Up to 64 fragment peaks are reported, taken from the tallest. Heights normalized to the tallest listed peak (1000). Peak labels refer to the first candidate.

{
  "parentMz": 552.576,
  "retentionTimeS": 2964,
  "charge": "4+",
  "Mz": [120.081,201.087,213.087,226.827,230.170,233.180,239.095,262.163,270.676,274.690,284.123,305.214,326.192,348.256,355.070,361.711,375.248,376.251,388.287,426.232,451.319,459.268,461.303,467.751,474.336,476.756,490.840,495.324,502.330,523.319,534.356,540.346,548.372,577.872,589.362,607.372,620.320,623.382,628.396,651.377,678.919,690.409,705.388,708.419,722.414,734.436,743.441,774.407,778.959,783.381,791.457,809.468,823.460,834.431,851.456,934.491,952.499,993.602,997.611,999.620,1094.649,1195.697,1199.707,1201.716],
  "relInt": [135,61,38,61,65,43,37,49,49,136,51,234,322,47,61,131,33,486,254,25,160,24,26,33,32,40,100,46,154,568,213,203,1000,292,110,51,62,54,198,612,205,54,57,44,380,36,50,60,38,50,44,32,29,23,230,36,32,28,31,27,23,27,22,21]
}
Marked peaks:
- 548.372: y2
- 651.377: b3
- 523.319: b2
- 376.251: b1
- 722.414: b4
- 577.872: y5(2+)
- 305.214: whole tag
- 851.456: b5
- 534.356: y4(2+)
- 678.919: y7(2+)
- 628.396: y6(2+)
- 451.319: y1
- 274.690: y2(2+)
- 120.081: Imm-F
- 589.362: SSK(+304.21)-H2O internal
- 490.840: y3(2+)
- 201.087: AE internal
- 705.388: b4-NH3
- 623.382: a3
- 607.372: SSK(+304.21) internal
- 743.441: y8(2+)
- 348.256: a1
- 495.324: a2
- 708.419: TSSK(+304.21) internal
- 778.959: y9(2+)
- 734.436: y8-H2O(2+)
- 934.491: b6-H2O
- 952.499: b6
- 823.460: a5
- 834.431: b5-NH3
Candidate: (+304.21)-AFQAETTSSK(+304.21)PK(+304.21)
Assignment confidence: high, 99%
Runners-up: nothing close
Elemental formula: C80[13C]21H166N18[15N]6O29
Calculated mass: 2206.2779 Da
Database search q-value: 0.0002
From protein: Leucine--tRNA ligase (leuS, Q6MQU3)
Position in protein: 21-32
Organism: Bdellovibrio bacteriovorus

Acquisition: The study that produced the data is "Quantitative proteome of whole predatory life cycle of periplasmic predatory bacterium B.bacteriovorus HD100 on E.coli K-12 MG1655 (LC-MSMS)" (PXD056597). Derived from Bdellovibrio bacteriovorus HD100. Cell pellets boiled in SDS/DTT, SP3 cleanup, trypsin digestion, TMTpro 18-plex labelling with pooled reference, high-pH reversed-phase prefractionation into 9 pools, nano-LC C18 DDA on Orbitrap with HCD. Conditions of this sample: strain: HD100 and K-12 MG1655; material: cell pellet; genotype: wild type; medium: Ca/HEPES buffer. Cleaved with trypsin. MS/MS acquired on Orbitrap Fusion Lumos.